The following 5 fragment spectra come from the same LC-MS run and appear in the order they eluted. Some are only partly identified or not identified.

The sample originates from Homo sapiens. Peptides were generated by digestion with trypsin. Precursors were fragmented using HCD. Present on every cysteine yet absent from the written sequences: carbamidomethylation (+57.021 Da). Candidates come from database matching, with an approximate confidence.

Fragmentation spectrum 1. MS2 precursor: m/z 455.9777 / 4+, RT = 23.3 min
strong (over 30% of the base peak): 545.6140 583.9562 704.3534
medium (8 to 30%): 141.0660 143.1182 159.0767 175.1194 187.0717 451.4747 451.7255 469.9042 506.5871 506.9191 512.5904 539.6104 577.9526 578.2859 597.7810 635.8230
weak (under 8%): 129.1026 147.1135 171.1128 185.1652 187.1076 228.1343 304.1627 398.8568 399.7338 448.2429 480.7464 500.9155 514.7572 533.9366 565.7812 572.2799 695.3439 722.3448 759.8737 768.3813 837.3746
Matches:
1. ADVQHLEDDRHKTEK: near certain, 99%
Modified residues: none | Theoretical neutral mass: 1819.8813 Da | Explained intensity: 61% | From protein: Centrosomal protein of 55 kDa (CEP55, Q53EZ4) | Order taken from the database: L6-E7, R10-E14
Marked peaks: y14³⁺ 583.9562 | y13³⁺ 545.6140 | y11²⁺ 704.3534 | b2 187.0717 | a2 159.0767 | y10²⁺ 635.8230 | precursor-H2O⁴⁺ 451.4747 | y12³⁺ 512.5904 | precursor-NH3⁴⁺ 451.7255 | y11³⁺ 469.9042 | int VQ 228.1343 | y1-H2O 129.1026 | y12²⁺ 768.3813 | y11-H2O²⁺ 695.3439 | y12-NH3²⁺ 759.8737 | y8²⁺ 514.7572 | y7-H2O²⁺ 448.2429 | y6²⁺ 399.7338 | y1 147.1135

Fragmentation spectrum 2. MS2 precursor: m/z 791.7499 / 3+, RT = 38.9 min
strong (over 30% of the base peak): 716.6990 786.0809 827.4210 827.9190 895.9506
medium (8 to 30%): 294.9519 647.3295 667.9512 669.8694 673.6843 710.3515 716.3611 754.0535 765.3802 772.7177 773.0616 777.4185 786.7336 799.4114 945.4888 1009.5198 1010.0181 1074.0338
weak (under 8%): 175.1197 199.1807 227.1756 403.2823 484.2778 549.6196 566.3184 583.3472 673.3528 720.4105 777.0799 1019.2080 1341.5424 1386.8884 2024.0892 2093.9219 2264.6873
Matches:
1. LLEQVHGEEERAHQSILTQR: very likely, 90%
Modified residues: none | Theoretical neutral mass: 2372.2197 Da | Explained intensity: 72% | From protein: B box and SPRY domain-containing protein (BSPRY, Q5W0U4) | Order taken from the database: E10-Q19
Marked peaks: y15²⁺ 895.9506 | y18³⁺+i 716.6990 | precursor-NH3³⁺ 786.0809 | y14²⁺+i 827.9190 | y14²⁺ 827.4210 | y18³⁺ 716.3611 | y11²⁺ 669.8694 | y16²⁺ 945.4888 | b7 777.4185 | y19³⁺ 754.0535 | y17²⁺+i 1010.0181 | y18²⁺ 1074.0338 | y17²⁺ 1009.5198 | b5-NH3 566.3184 | a2 199.1807 | b5 583.3472 | b2 227.1756 | b4 484.2778 | b6 720.4105 | y1 175.1197

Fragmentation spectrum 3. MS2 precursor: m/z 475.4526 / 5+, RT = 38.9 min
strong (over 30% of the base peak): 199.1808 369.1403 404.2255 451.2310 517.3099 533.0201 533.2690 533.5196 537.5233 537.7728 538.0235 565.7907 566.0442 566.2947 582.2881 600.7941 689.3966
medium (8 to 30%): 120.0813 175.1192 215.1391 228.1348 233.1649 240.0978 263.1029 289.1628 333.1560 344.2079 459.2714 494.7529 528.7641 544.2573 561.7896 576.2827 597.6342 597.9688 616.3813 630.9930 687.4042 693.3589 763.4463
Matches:
1. LLEQVHGEEERAHQSILTQR: toss-up, 60%
Marked peaks: y4 517.3099 | a2 199.1808 | y3 404.2255 | y15³⁺+i 597.9688 | y1 175.1192 | y15³⁺ 597.6342

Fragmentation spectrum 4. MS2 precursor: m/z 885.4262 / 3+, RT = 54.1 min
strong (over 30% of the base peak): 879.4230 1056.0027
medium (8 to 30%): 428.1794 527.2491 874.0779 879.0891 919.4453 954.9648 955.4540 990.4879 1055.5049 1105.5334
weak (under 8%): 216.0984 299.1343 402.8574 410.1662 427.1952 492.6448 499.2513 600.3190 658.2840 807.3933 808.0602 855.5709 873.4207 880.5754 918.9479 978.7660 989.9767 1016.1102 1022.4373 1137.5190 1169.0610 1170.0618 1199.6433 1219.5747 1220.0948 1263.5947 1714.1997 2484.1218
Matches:
1. QSTQVMAASMSAFDPLKN(deam)QDEINK: long shot, 35%
2. QSTQVMAASMSAFDPLKNQDEIN(deam)K: long shot, 30%
3. QSTQVMAASMSAFDPLKNQ(deam)DEINK: long shot, 25%
From protein: Protein TFG (TFG, Q92734)
Marked peaks for the first candidate: precursor-H2O³⁺ 879.4230 | y19²⁺ 1056.0027 | y18²⁺ 990.4879 | y20²⁺ 1105.5334 | y17²⁺ 954.9648 | b5-NH3 527.2491 | b4-NH3 428.1794 | y16²⁺ 919.4453 | y22²⁺ 1220.0948 | y23²⁺ 1263.5947 | y10²⁺ 600.3190 | b4-H2O 427.1952 | b3-H2O 299.1343 | b2 216.0984 | b6-NH3 658.2840 | y10 1199.6433

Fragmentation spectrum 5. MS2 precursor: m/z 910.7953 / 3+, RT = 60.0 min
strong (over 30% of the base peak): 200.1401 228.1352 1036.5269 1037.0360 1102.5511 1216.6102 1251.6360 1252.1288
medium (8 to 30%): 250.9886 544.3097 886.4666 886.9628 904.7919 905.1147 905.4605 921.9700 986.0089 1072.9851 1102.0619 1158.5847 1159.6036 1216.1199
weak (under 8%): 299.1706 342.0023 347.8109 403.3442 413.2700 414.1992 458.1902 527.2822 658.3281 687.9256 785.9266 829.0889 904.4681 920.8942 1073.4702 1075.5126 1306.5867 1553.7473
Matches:
1. NIADLMTQAGVEELESENKIPATQK with an M+1 precursor: very likely, 90%
Modified residues: none | Theoretical neutral mass: 2728.3589 Da | Explained intensity: 71% | From protein: Heat shock factor-binding protein 1 (HSBP1, O75506) | Order taken from the database: N1-I2, G10-I20, P21-K25
Marked peaks: y23²⁺+i 1252.1288 | a2 200.1401 | y19²⁺+i 1037.0360 | y23²⁺ 1251.6360 | y19²⁺ 1036.5269 | b2 228.1352 | y20²⁺ 1102.0619 | y16²⁺+i 886.9628 | y16²⁺ 886.4666 | y22²⁺ 1216.1199 | precursor-NH3³⁺ 904.7919 | y17²⁺ 921.9700 | y18²⁺ 986.0089 | y21²⁺ 1158.5847 | y5 544.3097 | b4 414.1992 | b5 527.2822 | b3 299.1706 | precursor-H2O³⁺ 904.4681 | b6 658.3281